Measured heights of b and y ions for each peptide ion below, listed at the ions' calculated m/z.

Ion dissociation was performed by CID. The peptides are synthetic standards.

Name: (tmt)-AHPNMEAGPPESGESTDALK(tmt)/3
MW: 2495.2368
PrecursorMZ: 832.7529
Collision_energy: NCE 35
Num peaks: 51
301.207 6 b1
325.185 8 b4^2+
376.276 31 y1
390.705 1 b5^2+
438.266 19 b2
455.226 7 b6^2+
489.360 19 y2
490.745 12 b7^2+
519.255 16 b8^2+
535.319 1 b3
560.397 23 y3
567.782 15 b9^2+
568.803 4 y9^2+
616.308 2 b10^2+
633.325 1 y10^2+
649.362 7 b4
675.424 19 y4
680.829 32 b11^2+
681.851 14 y11^2+
724.346 26 b12^2+
730.378 100 y12^2+
752.856 10 b13^2+
758.888 44 y13^2+
776.472 19 y5
780.402 5 b5
794.407 20 y14^2+
817.378 47 b14^2+
858.928 3 y15^2+
860.894 22 b15^2+
863.504 28 y6
909.445 20 b6
911.417 10 b16^2+
924.448 1 y16^2+
968.931 36 b17^2+
980.482 31 b7
981.470 23 y17^2+
992.546 15 y7
1004.449 36 b18^2+
1029.996 24 y18^2+
1037.504 56 b8
1049.568 26 y8
1060.991 22 b19^2+
1098.526 2 y19^2+
1134.556 4 b9
1136.600 21 y9
1265.642 2 y10
1360.652 3 b11
1362.695 12 y11
1459.748 3 y12
1516.769 4 y13
1587.806 2 y14

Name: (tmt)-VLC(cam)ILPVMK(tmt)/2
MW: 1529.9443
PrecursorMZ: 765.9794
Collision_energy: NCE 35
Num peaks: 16
329.239 18 b1
376.276 13 y1
442.323 13 b2
507.316 16 y2
602.353 32 b3
606.385 4 y3
703.437 100 y4
715.437 44 b4
816.521 35 y5
828.521 58 b5
925.574 2 b6
929.606 13 y6
1024.643 7 b7
1089.636 19 y7
1155.683 5 b8
1202.720 23 y8

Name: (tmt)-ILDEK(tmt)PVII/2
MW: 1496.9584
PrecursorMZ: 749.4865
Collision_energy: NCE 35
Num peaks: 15
343.254 9 b1
344.254 1 y3
441.307 2 y4
456.338 6 b2
529.337 29 b5^2+
571.365 49 b3
577.863 5 b6^2+
627.397 69 b7^2+
683.939 100 b8^2+
700.408 11 b4
798.565 11 y5
927.608 35 y6
1042.635 9 y7
1057.666 7 b5
1155.719 14 y8

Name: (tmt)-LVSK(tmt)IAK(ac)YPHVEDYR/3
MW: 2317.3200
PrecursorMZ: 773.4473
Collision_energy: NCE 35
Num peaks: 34
338.182 30 y2
343.254 4 b1
442.323 2 b2
443.810 4 b4^2+
453.209 2 y3
458.220 2 y7^2+
500.352 5 b5^2+
529.355 1 b3
535.871 6 b6^2+
582.252 1 y4
620.923 28 b7^2+
660.323 1 y10^2+
681.320 3 y5
702.455 18 b8^2+
716.865 5 y11^2+
750.981 4 b9^2+
818.379 3 y6
819.511 9 b10^2+
869.045 7 b11^2+
886.613 3 b4
895.494 2 y12^2+
915.432 18 y7
933.566 5 b12^2+
939.010 5 y13^2+
988.544 9 y14^2+
991.080 100 b13^2+
999.697 5 b5
1070.734 4 b6
1072.611 6 b14^2+
1078.495 4 y8
1240.839 5 b7
1248.601 3 y9
1319.638 2 y10
1403.903 8 b8

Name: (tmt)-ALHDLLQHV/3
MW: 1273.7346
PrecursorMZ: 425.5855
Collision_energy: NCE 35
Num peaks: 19
248.648 1 y4^2+
255.145 16 y2
276.179 46 b3^2+
301.207 4 b1
333.692 100 b4^2+
383.204 5 y3
390.234 55 b5^2+
414.291 47 b2
446.776 28 b6^2+
496.288 31 y4
510.806 85 b7^2+
551.350 7 b3
579.335 33 b8^2+
609.372 26 y5
666.377 4 b4
724.399 30 y6
779.461 2 b5
892.545 4 b6
1020.604 4 b7

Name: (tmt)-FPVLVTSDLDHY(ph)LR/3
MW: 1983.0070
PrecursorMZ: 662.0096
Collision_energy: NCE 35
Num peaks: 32
288.203 11 y2
334.649 36 y4^2+
377.239 47 b1
392.163 13 y5^2+
448.705 34 y6^2+
474.291 11 b2
506.218 31 y7^2+
531.233 47 y3
549.734 44 y8^2+
573.360 54 b3
600.258 59 y9^2+
649.792 89 y10^2+
668.292 29 y4
686.444 100 b4
706.334 9 y11^2+
727.398 17 b11^2+
755.869 19 y12^2+
783.319 50 y5
785.512 64 b5
804.395 39 y13^2+
848.913 18 b12^2+
886.560 14 b6
896.403 27 y6
905.455 27 b13^2+
973.592 4 b7
1011.430 18 y7
1088.619 23 b8
1098.462 21 y8
1199.509 18 y9
1201.703 10 b9
1298.578 2 y10
1316.730 13 b10